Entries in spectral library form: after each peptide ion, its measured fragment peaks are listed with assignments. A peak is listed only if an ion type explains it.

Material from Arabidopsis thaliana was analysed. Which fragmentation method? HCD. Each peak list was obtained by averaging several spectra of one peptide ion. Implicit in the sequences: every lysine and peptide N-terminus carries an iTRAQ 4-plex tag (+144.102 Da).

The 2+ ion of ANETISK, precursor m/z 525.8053
peak 145.109 57 (cleaved tag)
peak 188.151 24 (a1)
peak 216.146 25 (b1)
peak 226.082 5 (internal NE-18)
peak 244.093 9 (internal NE)
peak 291.215 56 (y1)
peak 302.194 3 (a2)
peak 327.130 9 (internal NET-18)
peak 330.190 16 (b2)
peak 345.141 5 (internal NET)
peak 360.237 9 (y2-18)
peak 378.247 100 (y2)
peak 431.238 14 (a3)
peak 459.233 24 (b3)
peak 491.332 23 (y3)
peak 542.269 25 (b4-18)
peak 560.280 11 (b4)
peak 592.379 22 (y4)
peak 655.354 3 (b5-18)
peak 703.411 8 (y5-18)
peak 721.425 6 (y5)
peak 818.436 3 (y6-17)
peak 835.466 9 (y6)
Reliability: 0.99